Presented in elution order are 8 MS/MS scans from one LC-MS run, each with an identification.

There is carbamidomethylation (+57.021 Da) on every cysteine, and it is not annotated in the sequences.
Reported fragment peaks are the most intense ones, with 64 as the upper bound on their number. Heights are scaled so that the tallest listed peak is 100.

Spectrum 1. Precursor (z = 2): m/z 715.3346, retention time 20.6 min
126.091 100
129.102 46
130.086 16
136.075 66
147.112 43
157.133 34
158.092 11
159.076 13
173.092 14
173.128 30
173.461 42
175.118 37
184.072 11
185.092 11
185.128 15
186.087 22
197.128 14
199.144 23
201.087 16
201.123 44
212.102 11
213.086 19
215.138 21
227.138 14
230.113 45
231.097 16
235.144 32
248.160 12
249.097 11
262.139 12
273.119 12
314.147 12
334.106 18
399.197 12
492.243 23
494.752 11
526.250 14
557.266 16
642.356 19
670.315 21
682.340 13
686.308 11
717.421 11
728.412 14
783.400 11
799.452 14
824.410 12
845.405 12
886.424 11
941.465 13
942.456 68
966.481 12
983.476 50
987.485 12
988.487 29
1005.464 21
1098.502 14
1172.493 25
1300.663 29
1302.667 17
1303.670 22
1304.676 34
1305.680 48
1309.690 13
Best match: ISMDPSIEGTHDK 99%
Calculated monoisotopic mass: 1428.6555 Da; Explained intensity: 22%; Measured neutral mass: 1428.655 Da
Peaks accounted for:
126.091 100 ?
129.102 46 y1-H2O+
130.086 16 y1-NH3+
136.075 66 ?
147.112 43 y1+
157.133 34 ?
158.092 11 ?
159.076 13 ?
173.092 14 ?
173.128 30 a2+
173.461 42 ?
175.118 37 ?
184.072 11 ?
185.092 11 ?
185.128 15 ?
186.087 22 ?
197.128 14 ?
199.144 23 ?
201.087 16 ?
201.123 44 b2+
212.102 11 ?
213.086 19 ?
215.138 21 ?
227.138 14 ?
230.113 45 ?
231.097 16 ?
235.144 32 ?
248.160 12 ?
249.097 11 ?
262.139 12 y2+
273.119 12 ?
314.147 12 ?
334.106 18 ?
399.197 12 y3+
492.243 23 y9++
494.752 11 ?
526.250 14 ?
557.266 16 y5+
642.356 19 ?
670.315 21 ?
682.340 13 ?
686.308 11 y6+
717.421 11 ?
728.412 14 ?
783.400 11 ?
799.452 14 ?
824.410 12 ?
845.405 12 ?
886.424 11 y8+
941.465 13 ?
942.456 68 ?
966.481 12 ?
983.476 50 y9+
987.485 12 ?
988.487 29 ?
1005.464 21 ?
1098.502 14 y10+
1172.493 25 ?
1300.663 29 ?
1302.667 17 ?
1303.670 22 ?
1304.676 34 ?
1305.680 48 ?
1309.690 13 ?

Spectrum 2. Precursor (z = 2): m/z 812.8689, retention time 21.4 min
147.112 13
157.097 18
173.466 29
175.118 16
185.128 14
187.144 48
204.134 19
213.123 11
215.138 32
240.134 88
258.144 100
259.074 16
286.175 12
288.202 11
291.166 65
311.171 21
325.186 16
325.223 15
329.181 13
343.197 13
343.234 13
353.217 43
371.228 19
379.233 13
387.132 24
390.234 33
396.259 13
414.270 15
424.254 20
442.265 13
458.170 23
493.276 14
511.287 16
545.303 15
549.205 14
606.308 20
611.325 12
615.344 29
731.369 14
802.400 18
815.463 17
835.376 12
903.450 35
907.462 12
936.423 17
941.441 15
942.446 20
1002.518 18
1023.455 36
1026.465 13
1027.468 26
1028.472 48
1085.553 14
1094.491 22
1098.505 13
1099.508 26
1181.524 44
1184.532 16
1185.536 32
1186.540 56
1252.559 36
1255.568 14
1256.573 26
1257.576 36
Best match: EM[+15.9949]QAM[+15.9949]VTAADQELR 90%
Calculated monoisotopic mass: 1623.7233 Da; Explained intensity: 13%; Measured neutral mass: 1623.723 Da
Peaks accounted for:
147.112 13 ?
157.097 18 ?
173.466 29 ?
175.118 16 y1+
185.128 14 ?
187.144 48 ?
204.134 19 ?
213.123 11 ?
215.138 32 ?
240.134 88 ?
258.144 100 ?
259.074 16 b2-H2O+
286.175 12 ?
288.202 11 y2+
291.166 65 ?
311.171 21 ?
325.186 16 ?
325.223 15 ?
329.181 13 ?
343.197 13 ?
343.234 13 ?
353.217 43 ?
371.228 19 ?
379.233 13 ?
387.132 24 b3-H2O+
390.234 33 ?
396.259 13 ?
414.270 15 ?
424.254 20 ?
442.265 13 ?
458.170 23 b4-H2O+
493.276 14 ?
511.287 16 ?
545.303 15 y4+
549.205 14 ?
606.308 20 ?
611.325 12 ?
615.344 29 ?
731.369 14 y6+
802.400 18 y7+
815.463 17 ?
835.376 12 ?
903.450 35 y8+
907.462 12 ?
936.423 17 ?
941.441 15 ?
942.446 20 ?
1002.518 18 y9+
1023.455 36 ?
1026.465 13 ?
1027.468 26 ?
1028.472 48 ?
1085.553 14 y10-CH4SO+
1094.491 22 ?
1098.505 13 ?
1099.508 26 ?
1181.524 44 ?
1184.532 16 ?
1185.536 32 ?
1186.540 56 ?
1252.559 36 ?
1255.568 14 ?
1256.573 26 ?
1257.576 36 ?
Apparently also in the isolation window: GVTLASASTNDSEVSGK/2 at m/z 811.90, with 147.112 y1+; 157.097 b2+; 204.134 y2+; 258.144 b3+; 291.166 y3+; 371.228 b4+; 390.234 y4+; 442.265 b5+; 606.308 y6+; 835.376 y8+; 936.423 y9+; 1023.455 y10+; 1094.491 y11+; 1181.524 y12+; 1252.559 y13+

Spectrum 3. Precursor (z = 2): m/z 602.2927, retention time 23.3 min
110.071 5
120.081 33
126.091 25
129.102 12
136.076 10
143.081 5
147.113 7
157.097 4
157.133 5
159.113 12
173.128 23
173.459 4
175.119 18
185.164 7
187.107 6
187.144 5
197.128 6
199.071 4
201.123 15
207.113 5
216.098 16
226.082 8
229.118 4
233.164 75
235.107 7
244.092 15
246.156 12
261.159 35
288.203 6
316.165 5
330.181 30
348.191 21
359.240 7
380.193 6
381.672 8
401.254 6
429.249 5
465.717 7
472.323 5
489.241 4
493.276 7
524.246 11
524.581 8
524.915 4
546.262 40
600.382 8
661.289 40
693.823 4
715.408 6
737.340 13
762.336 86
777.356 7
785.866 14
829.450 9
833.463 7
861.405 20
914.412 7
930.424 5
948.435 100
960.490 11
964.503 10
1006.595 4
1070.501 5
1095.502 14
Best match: NEMNDQLIAR 90%
Calculated monoisotopic mass: 1202.5714 Da; Explained intensity: 12%; Measured neutral mass: 1202.571 Da
Peaks accounted for:
110.071 5 ?
120.081 33 ?
126.091 25 ?
129.102 12 ?
136.076 10 ?
143.081 5 ?
147.113 7 ?
157.097 4 ?
157.133 5 ?
159.113 12 ?
173.128 23 ?
173.459 4 ?
175.119 18 y1+
185.164 7 ?
187.107 6 ?
187.144 5 ?
197.128 6 ?
199.071 4 ?
201.123 15 ?
207.113 5 ?
216.098 16 a2+
226.082 8 b2-H2O+
229.118 4 ?
233.164 75 ?
235.107 7 ?
244.092 15 b2+
246.156 12 y2+
261.159 35 ?
288.203 6 ?
316.165 5 ?
330.181 30 ?
348.191 21 ?
359.240 7 y3+
380.193 6 ?
381.672 8 ?
401.254 6 ?
429.249 5 ?
465.717 7 ?
472.323 5 y4+
489.241 4 ?
493.276 7 ?
524.246 11 ?
524.581 8 ?
524.915 4 ?
546.262 40 ?
600.382 8 y5+
661.289 40 ?
693.823 4 ?
715.408 6 y6+
737.340 13 ?
762.336 86 ?
777.356 7 ?
785.866 14 ?
829.450 9 y7+
833.463 7 ?
861.405 20 ?
914.412 7 ?
930.424 5 ?
948.435 100 ?
960.490 11 y8+
964.503 10 ?
1006.595 4 ?
1070.501 5 ?
1095.502 14 ?

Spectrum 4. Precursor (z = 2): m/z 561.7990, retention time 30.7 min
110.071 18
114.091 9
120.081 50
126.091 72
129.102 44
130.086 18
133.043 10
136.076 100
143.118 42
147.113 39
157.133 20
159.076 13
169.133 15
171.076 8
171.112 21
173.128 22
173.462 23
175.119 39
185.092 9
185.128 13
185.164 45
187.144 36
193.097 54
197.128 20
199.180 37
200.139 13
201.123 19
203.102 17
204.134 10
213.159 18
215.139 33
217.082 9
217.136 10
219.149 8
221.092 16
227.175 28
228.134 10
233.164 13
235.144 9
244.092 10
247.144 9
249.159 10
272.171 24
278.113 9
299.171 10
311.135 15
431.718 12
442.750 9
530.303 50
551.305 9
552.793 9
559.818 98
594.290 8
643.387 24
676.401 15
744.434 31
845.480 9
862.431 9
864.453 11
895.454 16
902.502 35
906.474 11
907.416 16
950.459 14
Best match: GYGTTLGNALR 99%
Calculated monoisotopic mass: 1121.5829 Da; Explained intensity: 27%; Measured neutral mass: 1121.583 Da
Peaks accounted for:
110.071 18 ?
114.091 9 ?
120.081 50 ?
126.091 72 ?
129.102 44 ?
130.086 18 ?
133.043 10 ?
136.076 100 imm(Y)
143.118 42 ?
147.113 39 ?
157.133 20 ?
159.076 13 ?
169.133 15 ?
171.076 8 ?
171.112 21 ?
173.128 22 ?
173.462 23 ?
175.119 39 y1+
185.092 9 ?
185.128 13 ?
185.164 45 ?
187.144 36 ?
193.097 54 a2+
197.128 20 ?
199.180 37 ?
200.139 13 ?
201.123 19 ?
203.102 17 ?
204.134 10 ?
213.159 18 ?
215.139 33 ?
217.082 9 ?
217.136 10 ?
219.149 8 ?
221.092 16 b2+
227.175 28 ?
228.134 10 ?
233.164 13 ?
235.144 9 ?
244.092 10 ?
247.144 9 ?
249.159 10 ?
272.171 24 ?
278.113 9 b3+
299.171 10 internal-NAL
311.135 15 ?
431.718 12 ?
442.750 9 y9-H2O++
530.303 50 y5+
551.305 9 ?
552.793 9 precursor-H2O++
559.818 98 ?
594.290 8 ?
643.387 24 y6+
676.401 15 ?
744.434 31 y7+
845.480 9 y8+
862.431 9 ?
864.453 11 ?
895.454 16 ?
902.502 35 y9+
906.474 11 ?
907.416 16 ?
950.459 14 ?

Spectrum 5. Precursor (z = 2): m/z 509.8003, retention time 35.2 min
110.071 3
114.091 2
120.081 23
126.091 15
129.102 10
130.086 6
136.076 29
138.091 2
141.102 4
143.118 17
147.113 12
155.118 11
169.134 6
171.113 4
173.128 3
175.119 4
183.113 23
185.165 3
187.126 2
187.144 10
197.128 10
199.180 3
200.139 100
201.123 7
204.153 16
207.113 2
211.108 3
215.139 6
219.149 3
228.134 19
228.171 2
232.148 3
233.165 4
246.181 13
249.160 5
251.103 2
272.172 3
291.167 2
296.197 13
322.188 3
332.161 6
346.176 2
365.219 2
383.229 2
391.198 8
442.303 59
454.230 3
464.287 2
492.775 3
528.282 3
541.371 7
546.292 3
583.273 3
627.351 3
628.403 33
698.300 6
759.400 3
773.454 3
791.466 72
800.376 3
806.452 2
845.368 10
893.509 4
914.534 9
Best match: NLYSVPVVK 99%
Calculated monoisotopic mass: 1017.5859 Da; Explained intensity: 62%; Measured neutral mass: 1017.586 Da
Peaks accounted for:
110.071 3 ?
114.091 2 ?
120.081 23 ?
126.091 15 ?
129.102 10 y1-H2O+
130.086 6 y1-NH3+
136.076 29 imm(Y)
138.091 2 ?
141.102 4 ?
143.118 17 ?
147.113 12 y1+
155.118 11 ?
169.134 6 internal-VP-CO
171.113 4 ?
173.128 3 ?
175.119 4 ?
183.113 23 ?
185.165 3 ?
187.126 2 ?
187.144 10 ?
197.128 10 internal-VP
199.180 3 ?
200.139 100 a2+
201.123 7 ?
204.153 16 ?
207.113 2 ?
211.108 3 b2-NH3+
215.139 6 ?
219.149 3 ?
228.134 19 b2+
228.171 2 y2-H2O+
232.148 3 ?
233.165 4 ?
246.181 13 y2+
249.160 5 ?
251.103 2 internal-YS
272.172 3 ?
291.167 2 ?
296.197 13 internal-VPV
322.188 3 ?
332.161 6 ?
346.176 2 ?
365.219 2 ?
383.229 2 internal-SVPV
391.198 8 b3+
442.303 59 y4+
454.230 3 ?
464.287 2 ?
492.775 3 ?
528.282 3 ?
541.371 7 y5+
546.292 3 ?
583.273 3 ?
627.351 3 ?
628.403 33 y6+
698.300 6 ?
759.400 3 ?
773.454 3 y7-H2O+
791.466 72 y7+
800.376 3 ?
806.452 2 ?
845.368 10 ?
893.509 4 ?
914.534 9 ?

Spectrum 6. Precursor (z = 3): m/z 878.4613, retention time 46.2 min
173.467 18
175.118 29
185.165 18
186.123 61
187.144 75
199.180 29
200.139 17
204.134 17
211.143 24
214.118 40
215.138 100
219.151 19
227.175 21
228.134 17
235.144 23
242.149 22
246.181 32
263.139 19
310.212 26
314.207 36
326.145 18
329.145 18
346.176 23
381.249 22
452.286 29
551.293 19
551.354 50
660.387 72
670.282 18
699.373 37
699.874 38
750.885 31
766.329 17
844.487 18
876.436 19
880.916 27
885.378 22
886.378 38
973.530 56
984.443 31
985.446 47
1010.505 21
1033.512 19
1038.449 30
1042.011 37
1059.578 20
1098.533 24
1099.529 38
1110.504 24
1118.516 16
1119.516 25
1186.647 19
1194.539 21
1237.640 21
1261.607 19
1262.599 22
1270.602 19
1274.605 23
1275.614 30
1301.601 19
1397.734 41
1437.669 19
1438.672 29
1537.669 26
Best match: AVAPLVPM[+15.9949]GANAGAPNNVEQQTQIVK 90%
Calculated monoisotopic mass: 2632.3643 Da; Explained intensity: 20%; Measured neutral mass: 2632.362 Da
Peaks accounted for:
173.467 18 ?
175.118 29 ?
185.165 18 ?
186.123 61 ?
187.144 75 ?
199.180 29 ?
200.139 17 ?
204.134 17 ?
211.143 24 ?
214.118 40 ?
215.138 100 ?
219.151 19 ?
227.175 21 ?
228.134 17 ?
235.144 23 ?
242.149 22 b3+
246.181 32 y2+
263.139 19 ?
310.212 26 ?
314.207 36 ?
326.145 18 ?
329.145 18 ?
346.176 23 ?
381.249 22 ?
452.286 29 b5+
551.293 19 ?
551.354 50 b6+
660.387 72 ?
670.282 18 ?
699.373 37 y12++
699.874 38 y12++ iso1
750.885 31 ?
766.329 17 ?
844.487 18 y7+
876.436 19 ?
880.916 27 ?
885.378 22 ?
886.378 38 ?
973.530 56 y8+
984.443 31 ?
985.446 47 ?
1010.505 21 ?
1033.512 19 ?
1038.449 30 ?
1042.011 37 y20++
1059.578 20 ?
1098.533 24 ?
1099.529 38 ?
1110.504 24 ?
1118.516 16 ?
1119.516 25 ?
1186.647 19 y10+
1194.539 21 ?
1237.640 21 ?
1261.607 19 ?
1262.599 22 ?
1270.602 19 ?
1274.605 23 ?
1275.614 30 ?
1301.601 19 ?
1397.734 41 y12+
1437.669 19 ?
1438.672 29 ?
1537.669 26 ?

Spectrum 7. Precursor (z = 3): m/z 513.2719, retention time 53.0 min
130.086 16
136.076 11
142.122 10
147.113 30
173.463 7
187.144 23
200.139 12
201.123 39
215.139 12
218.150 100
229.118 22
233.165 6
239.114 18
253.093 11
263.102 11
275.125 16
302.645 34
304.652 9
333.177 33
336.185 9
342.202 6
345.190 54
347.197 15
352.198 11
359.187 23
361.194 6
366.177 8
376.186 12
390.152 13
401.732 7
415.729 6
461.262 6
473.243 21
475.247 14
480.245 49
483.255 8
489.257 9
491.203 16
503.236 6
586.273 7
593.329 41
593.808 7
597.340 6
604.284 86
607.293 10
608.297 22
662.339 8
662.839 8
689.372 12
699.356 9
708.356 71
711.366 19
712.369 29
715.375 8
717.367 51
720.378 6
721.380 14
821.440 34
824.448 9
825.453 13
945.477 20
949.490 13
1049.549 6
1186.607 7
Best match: LTHHDILDLFDAK 99%
Calculated monoisotopic mass: 1536.7936 Da; Explained intensity: 75%; Measured neutral mass: 1536.794 Da
Peaks accounted for:
130.086 16 y1-NH3+
136.076 11 ?
142.122 10 ?
147.113 30 y1+
173.463 7 ?
187.144 23 a2+
200.139 12 y2-H2O+
201.123 39 y2-NH3+
215.139 12 b2+
218.150 100 y2+
229.118 22 internal-DI
233.165 6 ?
239.114 18 internal-TH
253.093 11 internal-HD
263.102 11 internal-FD
275.125 16 internal-HH
302.645 34 b5++
304.652 9 ?
333.177 33 y3+
336.185 9 ?
342.202 6 internal-DIL
345.190 54 ?
347.197 15 ?
352.198 11 b3+
359.187 23 b6++
361.194 6 ?
366.177 8 internal-HDI
376.186 12 internal-DLF
390.152 13 internal-HHD
401.732 7 ?
415.729 6 b7++
461.262 6 a4+
473.243 21 b8++
475.247 14 ?
480.245 49 y4+
483.255 8 ?
489.257 9 b4+
491.203 16 internal-THHD
503.236 6 internal-HHDI
586.273 7 b5-H2O+
593.329 41 y5+
593.808 7 y10++
597.340 6 ?
604.284 86 b5+
607.293 10 ?
608.297 22 ?
662.339 8 y11++
662.839 8 y11++ iso1
689.372 12 a6+
699.356 9 b6-H2O+
708.356 71 y6+
711.366 19 ?
712.369 29 ?
715.375 8 ?
717.367 51 b6+
720.378 6 ?
721.380 14 ?
821.440 34 y7+
824.448 9 ?
825.453 13 ?
945.477 20 b8+
949.490 13 ?
1049.549 6 y9+
1186.607 7 y10+

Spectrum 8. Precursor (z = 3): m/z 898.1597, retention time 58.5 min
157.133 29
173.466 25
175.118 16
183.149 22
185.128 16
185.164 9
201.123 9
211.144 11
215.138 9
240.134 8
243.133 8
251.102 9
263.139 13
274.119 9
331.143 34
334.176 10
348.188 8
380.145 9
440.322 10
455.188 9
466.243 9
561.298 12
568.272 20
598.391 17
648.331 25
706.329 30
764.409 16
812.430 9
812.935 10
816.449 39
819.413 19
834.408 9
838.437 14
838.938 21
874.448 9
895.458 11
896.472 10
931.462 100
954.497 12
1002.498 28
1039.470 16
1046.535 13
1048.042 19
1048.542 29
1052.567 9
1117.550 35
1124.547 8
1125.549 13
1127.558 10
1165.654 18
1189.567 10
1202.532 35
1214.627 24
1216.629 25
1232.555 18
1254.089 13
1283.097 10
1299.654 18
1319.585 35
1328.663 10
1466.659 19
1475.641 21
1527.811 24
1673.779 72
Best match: KVVISAPAGNDLPTIVYNVNHETLK 90%
Calculated monoisotopic mass: 2691.4596 Da; Explained intensity: 16%; Measured neutral mass: 2691.457 Da
Peaks accounted for:
157.133 29 ?
173.466 25 ?
175.118 16 ?
183.149 22 ?
185.128 16 ?
185.164 9 ?
201.123 9 ?
211.144 11 b2-NH3+
215.138 9 ?
240.134 8 ?
243.133 8 ?
251.102 9 ?
263.139 13 ?
274.119 9 ?
331.143 34 ?
334.176 10 ?
348.188 8 ?
380.145 9 ?
440.322 10 b4+
455.188 9 ?
466.243 9 ?
561.298 12 ?
568.272 20 ?
598.391 17 b6+
648.331 25 ?
706.329 30 ?
764.409 16 y13++
812.430 9 ?
812.935 10 ?
816.449 39 ?
819.413 19 ?
834.408 9 ?
838.437 14 ?
838.938 21 ?
874.448 9 ?
895.458 11 ?
896.472 10 ?
931.462 100 ?
954.497 12 y8+
1002.498 28 ?
1039.470 16 ?
1046.535 13 ?
1048.042 19 y19++
1048.542 29 y19++ iso1
1052.567 9 b11+
1117.550 35 ?
1124.547 8 ?
1125.549 13 ?
1127.558 10 ?
1165.654 18 b12+
1189.567 10 ?
1202.532 35 ?
1214.627 24 ?
1216.629 25 y10+
1232.555 18 ?
1254.089 13 ?
1283.097 10 ?
1299.654 18 ?
1319.585 35 ?
1328.663 10 ?
1466.659 19 ?
1475.641 21 ?
1527.811 24 y13+
1673.779 72 ?

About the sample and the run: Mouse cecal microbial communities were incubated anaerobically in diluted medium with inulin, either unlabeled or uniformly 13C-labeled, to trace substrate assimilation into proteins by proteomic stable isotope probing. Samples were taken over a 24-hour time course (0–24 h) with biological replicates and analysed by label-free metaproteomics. Protein cleavage by trypsin. MS instrument: Orbitrap Fusion | fragmentation: HCD.